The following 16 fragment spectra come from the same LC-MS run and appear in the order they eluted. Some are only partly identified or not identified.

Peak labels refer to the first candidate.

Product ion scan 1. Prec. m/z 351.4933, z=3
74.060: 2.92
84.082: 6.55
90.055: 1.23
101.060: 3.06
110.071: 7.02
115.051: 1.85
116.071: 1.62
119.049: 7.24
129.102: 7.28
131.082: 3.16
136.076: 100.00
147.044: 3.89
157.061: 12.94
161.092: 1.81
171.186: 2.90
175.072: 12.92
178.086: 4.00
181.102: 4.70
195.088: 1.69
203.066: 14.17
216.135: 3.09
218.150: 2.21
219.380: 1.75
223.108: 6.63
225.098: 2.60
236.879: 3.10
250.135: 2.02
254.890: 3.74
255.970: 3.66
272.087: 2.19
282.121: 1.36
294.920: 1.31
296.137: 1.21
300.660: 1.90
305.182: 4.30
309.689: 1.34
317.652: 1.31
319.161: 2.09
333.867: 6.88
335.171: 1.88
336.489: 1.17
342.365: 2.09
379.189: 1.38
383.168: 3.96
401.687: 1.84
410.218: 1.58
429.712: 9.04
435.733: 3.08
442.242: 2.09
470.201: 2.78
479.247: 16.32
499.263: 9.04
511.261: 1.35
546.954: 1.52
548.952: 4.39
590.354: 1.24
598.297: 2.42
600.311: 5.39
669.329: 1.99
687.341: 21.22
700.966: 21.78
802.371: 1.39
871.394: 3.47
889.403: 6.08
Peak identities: 90.055 y1 | 218.150 y2 | 305.182 y3 | 442.242 y4 | 499.263 y5 | 250.135 y5 2+ | 600.311 y6 | 300.660 y6 2+ | 687.341 y7 | 802.371 y8 | 401.687 y8 2+ | 889.403 y9 | 669.329 y7-H2O | 335.171 y7-H2O 2+ | 871.394 y9-H2O | 223.108 a2 | 175.072 internal SD-CO | 195.088 internal GH | 203.066 internal SD | 216.135 internal SK | 225.098 internal HS | 282.121 internal GHS | 296.137 internal TGH | 383.168 internal STGH | 410.218 internal GHSK | 74.060 immonium T | 84.082 immonium K-NH3 | 110.071 immonium H | 136.076 immonium Y
Assignment: YSDSTGHSKA
Confidence: 0.99
Precursor error: +1.0 ppm | Bonds covered: 9 of 9 | Species: Homo sapiens

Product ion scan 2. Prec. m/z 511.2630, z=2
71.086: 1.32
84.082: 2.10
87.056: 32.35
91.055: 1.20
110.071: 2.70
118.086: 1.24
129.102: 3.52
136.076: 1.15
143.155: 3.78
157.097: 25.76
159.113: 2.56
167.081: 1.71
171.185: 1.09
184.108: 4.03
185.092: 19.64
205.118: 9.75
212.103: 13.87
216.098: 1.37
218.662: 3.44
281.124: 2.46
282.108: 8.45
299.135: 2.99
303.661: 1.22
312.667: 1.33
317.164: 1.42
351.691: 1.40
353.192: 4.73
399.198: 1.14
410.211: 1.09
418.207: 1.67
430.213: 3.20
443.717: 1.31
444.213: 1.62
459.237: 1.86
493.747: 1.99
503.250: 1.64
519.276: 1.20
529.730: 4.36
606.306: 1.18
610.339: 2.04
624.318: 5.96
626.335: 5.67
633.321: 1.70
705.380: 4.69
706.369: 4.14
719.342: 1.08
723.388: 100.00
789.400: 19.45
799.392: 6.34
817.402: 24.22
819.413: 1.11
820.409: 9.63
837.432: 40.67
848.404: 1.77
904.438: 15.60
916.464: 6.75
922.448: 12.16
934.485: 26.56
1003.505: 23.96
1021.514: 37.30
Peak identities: 118.086 y1 | 205.118 y2 | 399.198 y4 | 626.335 y6 | 723.388 y7 | 837.432 y8 | 934.485 y9 | 185.092 b2 | 299.135 b3 | 817.402 b8 | 904.438 b9 | 705.380 y7-H2O | 706.369 y7-NH3 | 353.192 y7-H2O 2+ | 820.409 y8-NH3 | 410.211 y8-H2O 2+ | 459.237 y9-NH3 2+ | 167.081 b2-H2O | 281.124 b3-H2O | 282.108 b3-NH3 | 799.392 b8-H2O | 443.717 b9-H2O 2+ | 444.213 b9-NH3 2+ | 157.097 a2 | 1021.514 parent | 184.108 internal PN-CO | 212.103 internal PN | 519.276 internal PARGH | 606.306 internal PARGHS | 87.056 immonium N | 110.071 immonium H
Assignment: SPNPARGHSV
Confidence: 0.99
Precursor error: +1.3 ppm | Bonds covered: 7 of 9 | Species: Homo sapiens

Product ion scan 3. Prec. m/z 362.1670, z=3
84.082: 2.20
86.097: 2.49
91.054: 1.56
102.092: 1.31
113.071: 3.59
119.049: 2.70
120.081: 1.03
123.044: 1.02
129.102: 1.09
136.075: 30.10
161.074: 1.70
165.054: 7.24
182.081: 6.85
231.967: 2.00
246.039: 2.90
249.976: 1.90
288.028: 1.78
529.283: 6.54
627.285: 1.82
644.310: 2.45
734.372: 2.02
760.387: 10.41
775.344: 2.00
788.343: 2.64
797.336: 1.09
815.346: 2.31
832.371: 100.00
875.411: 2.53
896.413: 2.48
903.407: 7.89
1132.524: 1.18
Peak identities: 182.081 y1 | 896.413 y7 | 832.371 b7 | 903.407 b8 | 815.346 b7-NH3 | 161.074 a2 | 875.411 a8 | 529.283 internal DRRT | 136.075 immonium Y
Assignment: GMDRRTDAY
Confidence: 0.90
Precursor error: +2.2 ppm | Bonds covered: 3 of 8 | Species: Homo sapiens

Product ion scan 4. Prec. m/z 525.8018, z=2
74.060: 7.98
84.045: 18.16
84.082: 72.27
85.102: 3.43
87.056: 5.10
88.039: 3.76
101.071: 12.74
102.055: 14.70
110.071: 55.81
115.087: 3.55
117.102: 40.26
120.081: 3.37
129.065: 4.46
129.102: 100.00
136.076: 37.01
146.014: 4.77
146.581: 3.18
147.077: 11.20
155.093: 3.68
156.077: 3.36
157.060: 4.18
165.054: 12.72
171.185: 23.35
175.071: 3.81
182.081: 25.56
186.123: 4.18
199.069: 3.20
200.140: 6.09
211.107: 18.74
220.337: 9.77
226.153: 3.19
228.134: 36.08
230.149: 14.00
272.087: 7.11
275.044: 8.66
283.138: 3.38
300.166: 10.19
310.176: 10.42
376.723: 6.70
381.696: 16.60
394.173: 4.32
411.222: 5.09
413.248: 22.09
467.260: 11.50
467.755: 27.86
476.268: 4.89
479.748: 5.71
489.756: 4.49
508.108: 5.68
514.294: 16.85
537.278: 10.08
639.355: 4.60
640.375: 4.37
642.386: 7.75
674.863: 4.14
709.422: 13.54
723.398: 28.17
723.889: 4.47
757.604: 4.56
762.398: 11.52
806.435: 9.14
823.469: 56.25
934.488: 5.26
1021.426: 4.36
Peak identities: 182.081 y1 | 310.176 y2 | 411.222 y3 | 709.422 y6 | 823.469 y7 | 476.268 y8 2+ | 228.134 b2 | 640.375 b6 | 806.435 y7-NH3 | 934.488 y8-NH3 | 467.260 y8-H2O 2+ | 467.755 y8-NH3 2+ | 211.107 b2-NH3 | 200.140 a2 | 300.166 internal NGK | 413.248 internal NGKI | 74.060 immonium T | 84.045 immonium Q-NH3 | 84.082 immonium K-NH3 | 87.056 immonium N | 101.071 immonium Q | 136.076 immonium Y
Assignment: VQNGKITKY
Confidence: 0.99
Precursor error: +2.0 ppm | Bonds covered: 6 of 8 | Species: Homo sapiens

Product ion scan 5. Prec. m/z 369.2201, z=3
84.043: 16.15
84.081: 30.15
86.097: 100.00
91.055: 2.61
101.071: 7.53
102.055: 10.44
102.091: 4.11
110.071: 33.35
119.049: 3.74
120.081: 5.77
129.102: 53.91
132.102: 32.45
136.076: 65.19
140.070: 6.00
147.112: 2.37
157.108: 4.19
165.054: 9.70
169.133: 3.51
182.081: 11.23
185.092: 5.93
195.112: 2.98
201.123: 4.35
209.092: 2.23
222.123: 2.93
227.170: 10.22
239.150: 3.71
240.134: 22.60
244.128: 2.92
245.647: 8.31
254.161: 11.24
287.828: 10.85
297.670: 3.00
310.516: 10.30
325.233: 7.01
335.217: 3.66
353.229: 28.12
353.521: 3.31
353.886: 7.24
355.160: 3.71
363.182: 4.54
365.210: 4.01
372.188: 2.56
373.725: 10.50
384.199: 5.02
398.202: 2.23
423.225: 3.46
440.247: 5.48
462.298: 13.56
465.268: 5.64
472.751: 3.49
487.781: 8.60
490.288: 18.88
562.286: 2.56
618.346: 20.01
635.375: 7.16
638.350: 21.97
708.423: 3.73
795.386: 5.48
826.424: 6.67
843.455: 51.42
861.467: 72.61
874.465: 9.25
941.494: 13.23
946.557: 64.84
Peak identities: 132.102 y1 | 254.161 b2 | 353.229 b3 | 490.288 b4 | 245.647 b4 2+ | 618.346 b5 | 373.725 b6 2+ | 861.467 b7 | 487.781 b8 2+ | 335.217 b3-H2O | 365.210 b6-NH3 2+ | 843.455 b7-H2O | 325.233 a3 | 244.128 internal KD | 372.188 internal QKD | 84.043 immonium Q-NH3 | 84.081 immonium K-NH3 | 86.097 immonium L/I | 101.071 immonium Q | 110.071 immonium H
Assignment: RPVHQKDIL
Confidence: 0.99
Precursor error: -1.7 ppm | Bonds covered: 7 of 8 | Species: Homo sapiens

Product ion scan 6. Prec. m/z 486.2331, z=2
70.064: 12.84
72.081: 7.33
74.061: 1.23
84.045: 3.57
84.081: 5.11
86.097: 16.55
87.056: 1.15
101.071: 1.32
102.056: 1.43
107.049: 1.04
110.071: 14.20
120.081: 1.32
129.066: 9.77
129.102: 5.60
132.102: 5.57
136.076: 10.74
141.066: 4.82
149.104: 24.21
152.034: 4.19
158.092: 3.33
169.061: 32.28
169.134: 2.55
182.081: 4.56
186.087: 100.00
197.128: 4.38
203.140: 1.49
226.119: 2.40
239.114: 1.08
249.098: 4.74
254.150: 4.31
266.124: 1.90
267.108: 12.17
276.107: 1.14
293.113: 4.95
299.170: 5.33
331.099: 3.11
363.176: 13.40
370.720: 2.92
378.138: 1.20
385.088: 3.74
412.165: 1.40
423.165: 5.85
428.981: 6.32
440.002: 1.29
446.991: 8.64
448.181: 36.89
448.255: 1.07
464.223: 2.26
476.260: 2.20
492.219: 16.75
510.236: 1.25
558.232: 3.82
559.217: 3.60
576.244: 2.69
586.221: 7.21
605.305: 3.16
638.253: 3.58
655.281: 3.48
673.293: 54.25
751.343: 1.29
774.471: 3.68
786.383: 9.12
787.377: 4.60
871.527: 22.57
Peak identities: 182.081 y1 | 448.181 y3 | 576.244 y4 | 673.293 y5 | 786.383 y6 | 186.087 b2 | 299.170 b3 | 293.113 y2-H2O | 558.232 y4-H2O | 559.217 y4-NH3 | 655.281 y5-H2O | 169.061 b2-NH3 | 158.092 a2 | 226.119 internal PQ | 239.114 internal HE-CO | 249.098 internal HE-H2O | 266.124 internal QH | 267.108 internal HE | 363.176 internal PQH | 476.260 internal LPQH | 492.219 internal PQHE | 70.064 immonium P | 84.045 immonium E-H2O | 86.097 immonium L/I | 101.071 immonium Q | 102.056 immonium E | 110.071 immonium H | 136.076 immonium Y
Assignment: GQLPQHEY
Confidence: 0.99
Precursor error: +0.8 ppm | Bonds covered: 5 of 7 | Species: Homo sapiens

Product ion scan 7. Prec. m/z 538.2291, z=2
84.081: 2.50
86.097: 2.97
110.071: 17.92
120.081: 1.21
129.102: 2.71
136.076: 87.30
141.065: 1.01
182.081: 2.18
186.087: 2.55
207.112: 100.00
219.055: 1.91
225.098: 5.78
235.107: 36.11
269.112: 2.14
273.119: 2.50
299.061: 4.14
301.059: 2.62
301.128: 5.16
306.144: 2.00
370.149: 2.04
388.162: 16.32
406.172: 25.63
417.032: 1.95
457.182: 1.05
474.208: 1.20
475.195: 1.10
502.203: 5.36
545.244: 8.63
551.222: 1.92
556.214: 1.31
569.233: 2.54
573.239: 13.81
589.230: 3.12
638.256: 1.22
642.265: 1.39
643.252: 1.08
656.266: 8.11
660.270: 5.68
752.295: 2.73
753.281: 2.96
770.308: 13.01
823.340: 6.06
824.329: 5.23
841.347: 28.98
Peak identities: 182.081 y1 | 269.112 y2 | 406.172 y3 | 569.233 y4 | 656.266 y5 | 770.308 y6 | 841.347 y7 | 235.107 b2 | 306.144 b3 | 388.162 y3-H2O | 551.222 y4-H2O | 638.256 y5-H2O | 752.295 y6-H2O | 753.281 y6-NH3 | 823.340 y7-H2O | 207.112 a2 | 186.087 internal AN | 225.098 internal HS | 273.119 internal ANS | 301.128 internal YH | 475.195 internal SYHS | 502.203 internal NSYH | 110.071 immonium H | 136.076 immonium Y
Assignment: AYANSYHSY
Confidence: 0.99
Precursor error: +2.8 ppm | Bonds covered: 7 of 8 | Species: Homo sapiens

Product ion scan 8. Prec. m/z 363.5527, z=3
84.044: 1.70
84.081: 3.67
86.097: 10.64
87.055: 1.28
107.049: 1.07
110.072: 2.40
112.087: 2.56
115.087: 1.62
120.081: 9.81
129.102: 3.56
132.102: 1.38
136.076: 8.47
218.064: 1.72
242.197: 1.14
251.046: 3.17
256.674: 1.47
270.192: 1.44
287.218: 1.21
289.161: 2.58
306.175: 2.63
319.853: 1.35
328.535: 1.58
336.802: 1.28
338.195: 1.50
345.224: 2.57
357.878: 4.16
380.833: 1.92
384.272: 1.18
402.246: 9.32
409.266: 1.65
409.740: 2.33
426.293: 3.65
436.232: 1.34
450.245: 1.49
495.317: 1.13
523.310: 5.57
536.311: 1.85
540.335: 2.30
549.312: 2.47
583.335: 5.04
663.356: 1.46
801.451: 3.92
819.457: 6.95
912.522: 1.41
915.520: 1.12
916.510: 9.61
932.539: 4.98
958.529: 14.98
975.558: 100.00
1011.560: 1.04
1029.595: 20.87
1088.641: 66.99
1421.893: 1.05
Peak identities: -
Assignment: none found

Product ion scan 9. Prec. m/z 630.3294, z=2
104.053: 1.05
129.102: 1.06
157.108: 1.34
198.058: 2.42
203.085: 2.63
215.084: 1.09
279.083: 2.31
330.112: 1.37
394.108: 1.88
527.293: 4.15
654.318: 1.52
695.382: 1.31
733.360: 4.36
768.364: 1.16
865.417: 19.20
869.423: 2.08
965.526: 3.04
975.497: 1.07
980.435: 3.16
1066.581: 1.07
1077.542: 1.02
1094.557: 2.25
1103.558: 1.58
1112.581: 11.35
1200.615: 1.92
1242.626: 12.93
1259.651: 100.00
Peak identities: 733.360 y6 | 975.497 y8 | 1103.558 y9 | 527.293 b4 | 695.382 b6 | 965.526 b8 | 1094.557 b9 | 1077.542 b9-NH3 | 1066.581 a9 | 1259.651 parent
Assignment: RQIEPANREF
Confidence: 0.90
Precursor error: +1.9 ppm | Bonds covered: 6 of 9 | Species: Homo sapiens
Likely also present: M[+15.9949]MDPNSTQRY, charge 2, m/z 629.76; its peaks: 279.083 b2 | 394.108 b3 | 654.318 y5 | 768.364 y6 | 865.417 y7 | 980.435 y8

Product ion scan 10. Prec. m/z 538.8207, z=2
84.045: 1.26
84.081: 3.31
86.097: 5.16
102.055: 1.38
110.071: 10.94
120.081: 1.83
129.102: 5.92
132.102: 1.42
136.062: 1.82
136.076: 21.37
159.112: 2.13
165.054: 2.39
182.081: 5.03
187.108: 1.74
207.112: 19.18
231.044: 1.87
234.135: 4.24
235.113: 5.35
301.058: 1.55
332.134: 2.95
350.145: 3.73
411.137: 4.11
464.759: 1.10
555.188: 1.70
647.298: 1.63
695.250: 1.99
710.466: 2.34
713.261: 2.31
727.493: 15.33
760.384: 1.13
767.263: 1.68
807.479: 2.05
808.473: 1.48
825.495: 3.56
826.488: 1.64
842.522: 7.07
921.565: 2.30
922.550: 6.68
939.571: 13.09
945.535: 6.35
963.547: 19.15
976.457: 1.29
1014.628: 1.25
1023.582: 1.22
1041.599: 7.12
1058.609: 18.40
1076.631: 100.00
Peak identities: 132.102 y1 | 727.493 y6 | 842.522 y7 | 939.571 y8 | 350.145 b3 | 945.535 b8 | 710.466 y6-NH3 | 825.495 y7-NH3 | 921.565 y8-H2O | 922.550 y8-NH3 | 332.134 b3-H2O | 464.759 b8-NH3 2+ | 1076.631 parent | 86.097 immonium L/I | 110.071 immonium H
Assignment: HPDGRRLLL
Confidence: 0.99
Precursor error: +1.7 ppm | Bonds covered: 4 of 8 | Species: Homo sapiens

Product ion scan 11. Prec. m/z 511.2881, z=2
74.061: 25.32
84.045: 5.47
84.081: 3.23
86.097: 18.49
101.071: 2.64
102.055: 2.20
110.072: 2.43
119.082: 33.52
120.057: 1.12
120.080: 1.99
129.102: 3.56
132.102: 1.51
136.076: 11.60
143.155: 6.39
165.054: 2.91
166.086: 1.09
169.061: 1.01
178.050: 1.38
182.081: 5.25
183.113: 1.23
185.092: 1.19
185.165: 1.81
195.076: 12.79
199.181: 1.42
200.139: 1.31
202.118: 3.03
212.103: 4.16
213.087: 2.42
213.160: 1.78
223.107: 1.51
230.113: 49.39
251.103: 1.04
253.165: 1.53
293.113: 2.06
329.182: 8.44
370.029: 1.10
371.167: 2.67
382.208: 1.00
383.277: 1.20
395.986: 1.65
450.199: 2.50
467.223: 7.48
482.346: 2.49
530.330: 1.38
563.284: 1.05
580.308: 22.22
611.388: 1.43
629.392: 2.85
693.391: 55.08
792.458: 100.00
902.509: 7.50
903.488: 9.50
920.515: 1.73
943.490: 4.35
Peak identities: 182.081 y1 | 467.223 y3 | 580.308 y4 | 693.391 y5 | 792.458 y6 | 920.515 y7 | 230.113 b2 | 329.182 b3 | 293.113 y2-H2O | 450.199 y3-NH3 | 563.284 y4-NH3 | 902.509 y7-H2O | 903.488 y7-NH3 | 212.103 b2-H2O | 213.087 b2-NH3 | 74.061 a1 | 202.118 a2 | 185.165 internal VI-CO | 213.160 internal VI | 383.277 internal ILR | 482.346 internal VILR | 84.045 immonium E-H2O | 86.097 immonium L/I | 101.071 immonium Q | 102.055 immonium E | 136.076 immonium Y
Assignment: TQVILREY
Confidence: 0.99
Precursor error: +1.2 ppm | Bonds covered: 6 of 7 | Species: Homo sapiens

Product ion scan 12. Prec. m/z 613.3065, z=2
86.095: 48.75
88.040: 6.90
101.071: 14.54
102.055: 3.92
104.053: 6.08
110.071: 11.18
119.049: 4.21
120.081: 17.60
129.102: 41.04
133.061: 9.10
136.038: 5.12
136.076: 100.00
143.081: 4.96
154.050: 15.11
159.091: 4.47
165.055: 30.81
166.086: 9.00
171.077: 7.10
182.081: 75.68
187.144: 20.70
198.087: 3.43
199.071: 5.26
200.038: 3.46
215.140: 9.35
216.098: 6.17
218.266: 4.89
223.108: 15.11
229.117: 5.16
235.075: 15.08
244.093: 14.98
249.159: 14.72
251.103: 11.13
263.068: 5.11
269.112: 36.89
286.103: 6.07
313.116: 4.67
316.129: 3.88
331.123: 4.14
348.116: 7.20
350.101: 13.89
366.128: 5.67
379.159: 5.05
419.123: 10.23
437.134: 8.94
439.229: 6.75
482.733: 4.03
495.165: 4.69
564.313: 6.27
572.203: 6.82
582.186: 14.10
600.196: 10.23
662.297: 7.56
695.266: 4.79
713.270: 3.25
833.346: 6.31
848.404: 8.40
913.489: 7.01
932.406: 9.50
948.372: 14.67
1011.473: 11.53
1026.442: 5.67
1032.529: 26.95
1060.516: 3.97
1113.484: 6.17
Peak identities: 166.086 y1 | 564.313 y5 | 662.297 b5 | 1060.516 b9 | 1032.529 a9 | 102.055 immonium E | 104.053 immonium M | 120.081 immonium F | 159.091 immonium W
Assignment: KSMWEKGNVF
Confidence: 0.45
Other possibilities: TIYPRNPAMY [0.05]; other [0.50]

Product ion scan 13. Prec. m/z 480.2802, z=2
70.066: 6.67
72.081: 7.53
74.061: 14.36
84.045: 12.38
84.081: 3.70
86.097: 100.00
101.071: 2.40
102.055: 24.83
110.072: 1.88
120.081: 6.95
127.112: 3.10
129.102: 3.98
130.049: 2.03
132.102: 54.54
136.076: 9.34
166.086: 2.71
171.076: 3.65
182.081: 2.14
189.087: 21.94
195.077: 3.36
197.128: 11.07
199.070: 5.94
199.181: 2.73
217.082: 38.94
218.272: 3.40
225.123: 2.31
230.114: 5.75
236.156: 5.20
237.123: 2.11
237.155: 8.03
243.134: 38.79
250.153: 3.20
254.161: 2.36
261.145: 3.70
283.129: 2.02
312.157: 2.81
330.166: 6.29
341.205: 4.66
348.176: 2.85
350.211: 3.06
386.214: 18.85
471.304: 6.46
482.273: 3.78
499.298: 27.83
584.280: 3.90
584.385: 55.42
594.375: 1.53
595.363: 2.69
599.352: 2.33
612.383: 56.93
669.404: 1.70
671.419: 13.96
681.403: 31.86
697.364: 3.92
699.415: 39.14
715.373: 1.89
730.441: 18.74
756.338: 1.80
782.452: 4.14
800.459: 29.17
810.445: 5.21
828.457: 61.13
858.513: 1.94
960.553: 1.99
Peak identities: 132.102 y1 | 261.145 y2 | 348.176 y3 | 730.441 y6 | 230.114 b2 | 386.214 b3 | 499.298 b4 | 250.153 b4 2+ | 612.383 b5 | 699.415 b6 | 350.211 b6 2+ | 828.457 b7 | 243.134 y2-H2O | 330.166 y3-H2O | 482.273 b4-NH3 | 594.375 b5-H2O | 681.403 b6-H2O | 341.205 b6-H2O 2+ | 810.445 b7-H2O | 74.061 a1 | 471.304 a4 | 584.385 a5 | 671.419 a6 | 800.459 a7 | 189.087 internal SE-CO | 199.070 internal SE-H2O | 217.082 internal SE | 84.045 immonium E-H2O | 86.097 immonium L/I | 101.071 immonium Q | 102.055 immonium E
Assignment: TQRLISEL
Confidence: 0.98
Precursor error: +1.1 ppm | Bonds covered: 6 of 7 | Species: Homo sapiens

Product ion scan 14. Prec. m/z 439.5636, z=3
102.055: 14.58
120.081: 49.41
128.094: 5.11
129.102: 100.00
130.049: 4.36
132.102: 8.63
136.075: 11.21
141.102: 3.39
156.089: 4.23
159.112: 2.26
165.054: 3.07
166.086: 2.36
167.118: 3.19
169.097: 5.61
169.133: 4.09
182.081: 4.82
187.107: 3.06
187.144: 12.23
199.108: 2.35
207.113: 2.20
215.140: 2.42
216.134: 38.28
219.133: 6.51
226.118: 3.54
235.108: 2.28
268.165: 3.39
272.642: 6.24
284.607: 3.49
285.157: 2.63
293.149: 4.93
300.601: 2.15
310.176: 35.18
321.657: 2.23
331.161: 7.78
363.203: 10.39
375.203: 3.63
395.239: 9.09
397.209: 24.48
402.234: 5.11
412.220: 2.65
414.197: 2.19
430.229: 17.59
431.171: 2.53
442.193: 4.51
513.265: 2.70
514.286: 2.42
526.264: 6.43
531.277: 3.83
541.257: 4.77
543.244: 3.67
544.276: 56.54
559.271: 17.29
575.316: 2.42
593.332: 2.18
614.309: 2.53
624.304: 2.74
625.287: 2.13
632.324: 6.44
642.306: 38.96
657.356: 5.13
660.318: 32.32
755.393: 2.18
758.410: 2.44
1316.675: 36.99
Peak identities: 182.081 y1 | 310.176 y2 | 397.209 y3 | 199.108 y3 2+ | 544.276 y4 | 272.642 y4 2+ | 657.356 y5 | 758.410 y6 | 216.134 b2 | 331.161 b3 | 166.086 b3 2+ | 430.229 b4 | 559.271 b5 | 660.318 b6 | 293.149 y2-NH3 | 526.264 y4-H2O | 412.220 b4-H2O | 541.257 b5-H2O | 642.306 b6-H2O | 321.657 b6-H2O 2+ | 755.393 b7-H2O | 402.234 a4 | 531.277 a5 | 632.324 a6 | 1316.675 parent | 187.144 internal TI-CO | 207.113 internal FS-CO | 215.140 internal TI | 235.108 internal FS | 363.203 internal FSK | 102.055 immonium E | 120.081 immonium F | 136.075 immonium Y
Assignment: KSDVETIFSKY
Confidence: 0.99
Precursor error: +2.3 ppm | Bonds covered: 9 of 10 | Species: Homo sapiens

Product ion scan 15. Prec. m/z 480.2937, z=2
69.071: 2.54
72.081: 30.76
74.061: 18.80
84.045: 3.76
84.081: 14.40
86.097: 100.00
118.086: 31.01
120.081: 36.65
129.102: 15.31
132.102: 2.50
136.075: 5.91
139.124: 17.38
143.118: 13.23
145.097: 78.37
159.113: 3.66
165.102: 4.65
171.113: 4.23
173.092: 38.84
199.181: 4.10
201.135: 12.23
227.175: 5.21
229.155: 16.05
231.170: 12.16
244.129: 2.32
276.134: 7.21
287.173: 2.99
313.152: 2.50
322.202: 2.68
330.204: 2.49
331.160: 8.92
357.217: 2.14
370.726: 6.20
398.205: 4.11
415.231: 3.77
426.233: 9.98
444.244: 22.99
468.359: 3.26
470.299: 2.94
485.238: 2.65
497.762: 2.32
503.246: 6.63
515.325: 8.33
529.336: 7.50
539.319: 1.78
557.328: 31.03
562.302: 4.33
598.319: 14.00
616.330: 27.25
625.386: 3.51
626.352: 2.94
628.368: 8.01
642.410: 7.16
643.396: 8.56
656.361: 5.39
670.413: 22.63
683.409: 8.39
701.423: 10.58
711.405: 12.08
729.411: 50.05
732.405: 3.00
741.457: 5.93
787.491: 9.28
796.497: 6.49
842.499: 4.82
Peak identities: 118.086 y1 | 231.170 y2 | 787.491 y7 | 173.092 b2 | 503.246 b5 | 616.330 b6 | 729.411 b7 | 842.499 b8 | 485.238 b5-H2O | 598.319 b6-H2O | 711.405 b7-H2O | 74.061 a1 | 145.097 a2 | 701.423 a7 | 199.181 internal IL-CO | 227.175 internal IL | 244.129 internal DK | 313.152 internal SDK-H2O | 331.160 internal SDK | 444.244 internal SDKI | 470.299 internal DKIL | 72.081 immonium V | 84.081 immonium K-NH3 | 86.097 immonium L/I
Assignment: TASDKILIV
Confidence: 0.98
Precursor error: +3.1 ppm | Bonds covered: 5 of 8 | Species: Homo sapiens

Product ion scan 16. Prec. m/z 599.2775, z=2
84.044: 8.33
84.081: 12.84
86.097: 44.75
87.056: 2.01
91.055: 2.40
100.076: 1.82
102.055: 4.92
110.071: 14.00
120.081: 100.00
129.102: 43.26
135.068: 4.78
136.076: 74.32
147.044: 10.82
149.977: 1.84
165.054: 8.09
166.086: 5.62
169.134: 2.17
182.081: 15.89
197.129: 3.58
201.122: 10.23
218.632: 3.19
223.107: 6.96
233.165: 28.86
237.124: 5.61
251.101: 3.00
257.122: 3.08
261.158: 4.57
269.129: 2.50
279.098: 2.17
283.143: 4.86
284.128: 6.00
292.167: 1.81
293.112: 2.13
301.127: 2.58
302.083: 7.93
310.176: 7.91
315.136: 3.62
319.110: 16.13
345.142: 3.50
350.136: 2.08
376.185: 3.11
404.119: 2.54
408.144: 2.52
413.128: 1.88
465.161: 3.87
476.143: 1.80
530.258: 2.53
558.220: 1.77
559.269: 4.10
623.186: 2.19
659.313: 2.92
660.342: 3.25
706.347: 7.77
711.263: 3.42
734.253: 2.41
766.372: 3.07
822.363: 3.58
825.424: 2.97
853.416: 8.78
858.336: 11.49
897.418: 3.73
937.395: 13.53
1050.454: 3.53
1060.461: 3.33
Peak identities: 182.081 y1 | 310.176 y2 | 530.258 y4 | 659.313 y5 | 822.363 y6 | 937.395 y7 | 261.158 b2 | 376.185 b3 | 292.167 y2-H2O | 257.122 y4-NH3 2+ | 233.165 a2 | 251.101 internal DY-CO | 279.098 internal DY | 293.112 internal YE | 350.136 internal YEG | 465.161 internal DYEG | 84.044 immonium E-H2O | 84.081 immonium K-NH3 | 86.097 immonium L/I | 102.055 immonium E | 120.081 immonium F | 136.076 immonium Y
Assignment: FLDYEGYKY
Confidence: 0.99
Precursor error: +1.2 ppm | Bonds covered: 6 of 8 | Species: Homo sapiens

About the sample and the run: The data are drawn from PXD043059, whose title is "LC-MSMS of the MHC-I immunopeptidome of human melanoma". Sample: Homo sapiens. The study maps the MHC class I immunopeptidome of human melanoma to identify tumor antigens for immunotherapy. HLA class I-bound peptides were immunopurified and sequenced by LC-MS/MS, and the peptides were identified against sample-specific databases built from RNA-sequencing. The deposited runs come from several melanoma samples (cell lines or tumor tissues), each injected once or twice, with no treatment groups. No protease was added before measurement. The spectra were recorded on orbitrap.